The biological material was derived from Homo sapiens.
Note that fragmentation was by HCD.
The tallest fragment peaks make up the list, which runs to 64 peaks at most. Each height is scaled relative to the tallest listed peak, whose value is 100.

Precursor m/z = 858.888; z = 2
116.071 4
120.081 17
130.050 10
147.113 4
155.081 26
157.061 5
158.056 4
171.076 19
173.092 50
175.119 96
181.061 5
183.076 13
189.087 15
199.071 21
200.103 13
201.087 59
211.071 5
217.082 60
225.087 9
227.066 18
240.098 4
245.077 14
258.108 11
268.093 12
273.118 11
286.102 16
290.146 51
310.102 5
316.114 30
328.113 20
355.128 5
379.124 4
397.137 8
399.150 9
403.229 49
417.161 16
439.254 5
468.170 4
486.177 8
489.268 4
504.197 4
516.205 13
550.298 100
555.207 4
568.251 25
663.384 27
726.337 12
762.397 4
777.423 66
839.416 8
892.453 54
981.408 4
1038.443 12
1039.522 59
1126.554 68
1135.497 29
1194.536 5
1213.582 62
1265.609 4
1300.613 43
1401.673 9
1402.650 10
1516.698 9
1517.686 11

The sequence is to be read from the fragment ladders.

From precursor m/z 858.888 and charge 2+, the neutral mass comes to 1715.761 Da.

y ladder, read from the C-terminal end, beginning with water plus a proton (19.018):
y1 175.119: +156.101 = R
y2 290.146: +115.027 = D
y3 403.229: +113.083 = L/I
y4 550.298: +147.069 = F
y5 663.384: +113.086 = L/I
y6 777.423: +114.039 = N
y7 892.453: +115.030 = D
y8 1039.522: +147.069 = F
y9 1126.554: +87.032 = S
y10 1213.582: +87.028 = S
y11 1300.613: +87.031 = S
y12 1401.673: +101.060 = T
y13 1516.698: +115.025 = D
Going from the last y ion to the whole peptide (MH+): 200.07 = perhaps A + E (order unknown)

b series | from N-terminus | start H+ (1.007):
b2 201.087: +200.080 = perhaps A + E (order unknown)
b3 316.114: +115.027 = D
b4 417.161: +101.047 = T
b5 504.197: +87.036 = S

From these steps alone: <200.080>DTSSSFDNLFLDR. L = Leu or Ile.

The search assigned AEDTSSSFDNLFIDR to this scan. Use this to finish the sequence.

- AE: calculated 200.080, observed 200.080
The whole peptide comes to 1715.764 Da, against 1715.761 measured.

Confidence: 0.99
Peaks accounted for: 120.08 is imm F; 171.08 is internal-TS-H2O; 173.09 is a2; 175.12 is y1; 183.08 is b2-H2O; 189.09 is internal-TS; 199.07 is internal-DT-H2O; 201.09 is b2; 217.08 is internal-DT; 227.07 is internal-ED-H2O; 245.08 is internal-ED; 273.12 is y2-NH3; 290.15 is y2; 316.11 is b3; 399.15 is b4-H2O; 403.23 is y3; 417.16 is b4; 486.18 is b5-H2O; 489.27 is internal-LFID; 504.20 is b5; 550.30 is y4; 663.38 is y5; 777.42 is y6; 892.45 is y7; 1039.52 is y8; 1126.55 is y9; 1213.58 is y10; 1300.61 is y11; 1401.67 is y12; 1516.70 is y13